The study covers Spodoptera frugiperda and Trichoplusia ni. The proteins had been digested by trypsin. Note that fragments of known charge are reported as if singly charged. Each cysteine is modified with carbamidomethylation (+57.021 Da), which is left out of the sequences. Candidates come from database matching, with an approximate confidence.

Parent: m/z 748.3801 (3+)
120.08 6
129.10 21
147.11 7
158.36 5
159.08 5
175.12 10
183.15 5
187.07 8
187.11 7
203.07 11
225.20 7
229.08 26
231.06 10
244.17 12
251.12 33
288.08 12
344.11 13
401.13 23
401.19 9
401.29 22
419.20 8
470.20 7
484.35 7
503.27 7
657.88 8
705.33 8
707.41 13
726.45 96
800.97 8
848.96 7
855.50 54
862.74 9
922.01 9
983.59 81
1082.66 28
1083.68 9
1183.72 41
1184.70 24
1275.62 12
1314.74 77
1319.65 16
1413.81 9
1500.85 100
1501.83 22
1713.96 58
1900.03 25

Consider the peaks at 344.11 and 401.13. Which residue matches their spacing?
The observed gap, 57.02, agrees with the residue mass of glycine (G), 57.02.

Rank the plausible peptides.
(ac)-ADDGENVSVMTVKEPLDLIR
Conf.: confident
Alternatives: nothing close

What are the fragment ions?
159.08 -> GE-CO internal; 175.12 -> y1; 187.07 -> GE internal; 187.11 -> VS internal; 203.07 -> DD-CO internal; 229.08 -> b2; 231.06 -> DD internal; 288.08 -> DDG internal; 344.11 -> b3; 401.13 -> b4; 401.29 -> y3; 419.20 -> SVMT internal; 657.88 -> y11 2+; 707.41 -> y12 2+; 726.45 -> y6; 848.96 -> y15-NH3 2+; 855.50 -> y7; 922.01 -> y16 2+; 983.59 -> y8; 1082.66 -> y9; 1183.72 -> y10; 1314.74 -> y11; 1413.81 -> y12; 1500.85 -> y13; 1713.96 -> y15; 1900.03 -> y17

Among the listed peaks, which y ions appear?
y1, y3, y6, y7, y8, y9, y10, y11, y12, y13, y15, y16 and y17.

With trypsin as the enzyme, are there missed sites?
Uncut after K13; total 1.

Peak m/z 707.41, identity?
The identity of the m/z 707.41 peak is y12 2+: the last 12 residues (VMTVKEPLDLIR), charge 2+.